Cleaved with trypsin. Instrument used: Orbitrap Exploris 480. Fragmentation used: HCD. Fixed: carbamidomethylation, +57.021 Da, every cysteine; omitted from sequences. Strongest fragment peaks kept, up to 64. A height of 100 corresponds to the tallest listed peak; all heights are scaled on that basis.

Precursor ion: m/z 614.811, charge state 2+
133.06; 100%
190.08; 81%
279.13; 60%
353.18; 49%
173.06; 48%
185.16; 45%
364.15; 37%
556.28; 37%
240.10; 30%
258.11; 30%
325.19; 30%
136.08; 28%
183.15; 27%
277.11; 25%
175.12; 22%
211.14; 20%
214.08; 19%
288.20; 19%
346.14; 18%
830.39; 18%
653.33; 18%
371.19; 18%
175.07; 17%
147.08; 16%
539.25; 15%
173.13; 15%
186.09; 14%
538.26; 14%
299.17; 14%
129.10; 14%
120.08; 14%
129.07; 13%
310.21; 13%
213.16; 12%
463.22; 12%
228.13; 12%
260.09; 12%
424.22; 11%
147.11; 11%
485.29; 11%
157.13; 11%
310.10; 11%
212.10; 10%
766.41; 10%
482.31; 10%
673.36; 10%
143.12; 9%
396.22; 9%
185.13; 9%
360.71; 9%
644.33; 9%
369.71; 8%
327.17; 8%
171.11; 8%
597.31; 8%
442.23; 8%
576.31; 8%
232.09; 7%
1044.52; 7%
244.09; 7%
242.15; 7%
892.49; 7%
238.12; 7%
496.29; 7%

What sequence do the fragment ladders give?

The precursor, m/z 614.811 with charge state 2+, has neutral mass 1227.607 Da.

y ions in order from the C-terminus, measured from water plus a proton (19.018):
y1 133.06: +114.04 = N
y2 190.08: +57.02 = G
y3 277.11: +87.03 = S
y4 364.15: +87.04 = S
y5 463.22: +99.07 = V
y7 673.36: +210.14 = a gap that may be L/I + P (this step gives no order)
The gap from the last y ion to the whole peptide (MH+) is 555.25, which corresponds to a gap, not read here

b ladder from the N-terminus, baseline proton = 1.007:
b2 258.11: +257.10 = a gap that may be A + W, or C(+57.02) + P, or E + Q (this step gives no order)
b4 442.23: +184.12 = a gap that may be A + L/I (this step gives no order)
b5 556.28: +114.05 = N
b6 653.33: +97.05 = P
b7 766.41: +113.08 = L/I

From these steps alone: {257.10}{184.12}NPLVSSGN. Any L could be I.

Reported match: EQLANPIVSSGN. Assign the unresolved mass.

EQ weighs 257.101, for the gap of 257.10.
LA weighs 184.121, for the gap of 184.12.
The whole peptide comes to 1227.610 Da, against 1227.607 measured.

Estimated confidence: firm
What each peak is:
133.06,y1
190.08,y2
353.18,b3-H2O
173.06,y2-NH3
185.16,internal IV-CO
364.15,y4
556.28,b5
240.10,b2-H2O
258.11,b2
325.19,internal NPI
183.15,internal PI-CO
277.11,y3
211.14,internal PI
214.08,internal SSG-H2O
346.14,y4-H2O
653.33,b6
175.07,internal SS
147.08,internal SS-CO
539.25,b5-NH3
186.09,internal AN
538.26,b5-H2O
299.17,internal LAN
310.21,internal PIV
213.16,internal IV
463.22,y5
260.09,y3-NH3
424.22,b4-H2O
157.13,internal LA-CO
212.10,internal NP
766.41,b7
673.36,y7
396.22,internal LANP
185.13,internal LA
442.23,b4
232.09,internal SSG
242.15,internal QL